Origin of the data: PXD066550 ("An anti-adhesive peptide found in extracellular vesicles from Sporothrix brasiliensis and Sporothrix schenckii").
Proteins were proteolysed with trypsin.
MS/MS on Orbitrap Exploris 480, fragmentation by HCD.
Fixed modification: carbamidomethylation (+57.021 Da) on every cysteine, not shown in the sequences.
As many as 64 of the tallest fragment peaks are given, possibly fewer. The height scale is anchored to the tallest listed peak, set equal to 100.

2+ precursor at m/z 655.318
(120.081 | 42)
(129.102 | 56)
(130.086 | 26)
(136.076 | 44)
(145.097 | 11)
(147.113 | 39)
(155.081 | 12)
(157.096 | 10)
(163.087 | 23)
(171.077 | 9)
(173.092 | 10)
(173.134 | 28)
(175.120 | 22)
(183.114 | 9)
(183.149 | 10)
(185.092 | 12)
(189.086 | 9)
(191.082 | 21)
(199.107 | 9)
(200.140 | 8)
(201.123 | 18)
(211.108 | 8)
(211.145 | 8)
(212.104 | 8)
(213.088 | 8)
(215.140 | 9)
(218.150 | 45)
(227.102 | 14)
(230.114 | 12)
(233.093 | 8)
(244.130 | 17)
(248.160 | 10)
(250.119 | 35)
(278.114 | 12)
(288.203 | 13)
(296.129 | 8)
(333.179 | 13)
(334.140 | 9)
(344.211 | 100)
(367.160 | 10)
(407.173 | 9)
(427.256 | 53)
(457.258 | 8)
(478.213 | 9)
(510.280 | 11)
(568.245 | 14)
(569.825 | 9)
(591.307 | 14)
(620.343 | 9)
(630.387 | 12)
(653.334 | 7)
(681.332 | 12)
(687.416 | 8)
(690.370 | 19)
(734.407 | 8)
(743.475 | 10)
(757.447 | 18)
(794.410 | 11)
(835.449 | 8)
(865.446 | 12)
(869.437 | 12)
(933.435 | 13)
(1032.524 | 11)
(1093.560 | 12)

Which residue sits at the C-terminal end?
Lysine, symbol K.

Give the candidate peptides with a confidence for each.
NYNDIVLDDTK
How sure: high
Next best: none close

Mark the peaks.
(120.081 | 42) unassigned
(129.102 | 56) y1-H2O
(130.086 | 26) y1-NH3
(136.076 | 44) Imm-Y
(145.097 | 11) unassigned
(147.113 | 39) y1
(155.081 | 12) unassigned
(157.096 | 10) unassigned
(163.087 | 23) unassigned
(171.077 | 9) unassigned
(173.092 | 10) unassigned
(173.134 | 28) unassigned
(175.120 | 22) unassigned
(183.114 | 9) unassigned
(183.149 | 10) unassigned
(185.092 | 12) unassigned
(189.086 | 9) unassigned
(191.082 | 21) unassigned
(199.107 | 9) unassigned
(200.140 | 8) unassigned
(201.123 | 18) unassigned
(211.108 | 8) unassigned
(211.145 | 8) unassigned
(212.104 | 8) unassigned
(213.088 | 8) unassigned
(215.140 | 9) unassigned
(218.150 | 45) unassigned
(227.102 | 14) unassigned
(230.114 | 12) unassigned
(233.093 | 8) unassigned
(244.130 | 17) unassigned
(248.160 | 10) y2
(250.119 | 35) a2
(278.114 | 12) b2
(288.203 | 13) unassigned
(296.129 | 8) unassigned
(333.179 | 13) unassigned
(334.140 | 9) unassigned
(344.211 | 100) unassigned
(367.160 | 10) unassigned
(407.173 | 9) unassigned
(427.256 | 53) unassigned
(457.258 | 8) unassigned
(478.213 | 9) y4
(510.280 | 11) unassigned
(568.245 | 14) unassigned
(569.825 | 9) unassigned
(591.307 | 14) y5
(620.343 | 9) unassigned
(630.387 | 12) unassigned
(653.334 | 7) unassigned
(681.332 | 12) unassigned
(687.416 | 8) unassigned
(690.370 | 19) y6
(734.407 | 8) unassigned
(743.475 | 10) unassigned
(757.447 | 18) unassigned
(794.410 | 11) unassigned
(835.449 | 8) unassigned
(865.446 | 12) unassigned
(869.437 | 12) unassigned
(933.435 | 13) unassigned
(1032.524 | 11) y9
(1093.560 | 12) unassigned

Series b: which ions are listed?
b2.

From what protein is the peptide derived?
Protein disulfide-isomerase (PDI1, A0ABP0CY69, Sporothrix eucalyptigena), residues 367 to 377; it is shared, with other genes numbering 1.